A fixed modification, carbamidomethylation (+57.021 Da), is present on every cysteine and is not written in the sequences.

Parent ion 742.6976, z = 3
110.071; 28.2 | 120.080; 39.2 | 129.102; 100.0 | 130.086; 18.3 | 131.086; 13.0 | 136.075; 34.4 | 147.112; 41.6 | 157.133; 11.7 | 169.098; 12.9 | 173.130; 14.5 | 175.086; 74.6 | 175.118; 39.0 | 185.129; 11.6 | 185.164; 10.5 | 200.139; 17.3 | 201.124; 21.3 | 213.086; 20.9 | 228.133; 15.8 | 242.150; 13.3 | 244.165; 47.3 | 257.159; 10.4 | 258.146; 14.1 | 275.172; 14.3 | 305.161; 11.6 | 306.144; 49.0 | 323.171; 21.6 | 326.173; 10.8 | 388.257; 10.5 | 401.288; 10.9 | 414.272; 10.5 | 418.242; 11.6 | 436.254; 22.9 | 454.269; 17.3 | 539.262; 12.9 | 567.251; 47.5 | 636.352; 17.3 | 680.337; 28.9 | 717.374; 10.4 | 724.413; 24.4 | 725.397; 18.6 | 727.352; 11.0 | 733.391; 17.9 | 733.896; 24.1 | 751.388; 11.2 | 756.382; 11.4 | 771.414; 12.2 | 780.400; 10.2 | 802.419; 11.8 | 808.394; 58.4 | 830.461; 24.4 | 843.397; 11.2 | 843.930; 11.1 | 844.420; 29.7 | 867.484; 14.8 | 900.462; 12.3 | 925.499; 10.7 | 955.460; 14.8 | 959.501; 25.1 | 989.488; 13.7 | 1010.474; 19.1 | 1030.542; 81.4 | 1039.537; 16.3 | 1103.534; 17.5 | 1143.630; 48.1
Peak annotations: 147.112 y1 +K; 244.165 y2 +P; 414.272 y4 +GL; 771.414 y7 +DEI; 989.488 y9 +AM[+15.9949]; 1103.534 y10 +N; 567.251 b5; 680.337 b6 +I; 808.394 b7 +Q; 1010.474 b8 +W[+15.9949]; 129.102 y1-H2O; 130.086 y1-NH3; 900.462 y8-H2O; 925.499 y9-CH4SO; 1039.537 y10-CH4SO; 780.400 a7; 110.071 Imm-H
Best match: HTDNVIQW[+15.9949]LNAM[+15.9949]DEIGLPK
Confidence in the match: high
Not ruled out: none close
Mods: oxidation on W8 and oxidation on M12 | Theoretical neutral mass: 2225.0787 Da | Precursor error: -3.5 ppm | Share of listed intensity explained: 33% | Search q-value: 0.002 | Organism: Homo sapiens | Neutral mass: 2225.071 Da

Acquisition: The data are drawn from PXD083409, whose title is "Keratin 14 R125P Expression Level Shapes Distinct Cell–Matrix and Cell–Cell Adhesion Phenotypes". Species of origin: Homo sapiens. Sample details: material: integrin adhesion complexes from keratinocytes; time: 72 h culture; extract: DTBP-crosslinked integrin adhesion complex isolation, in-gel trypsin digestion. Proteolytic enzyme: trypsin. The mass spectrometer used for acquisition was Q Exactive HF.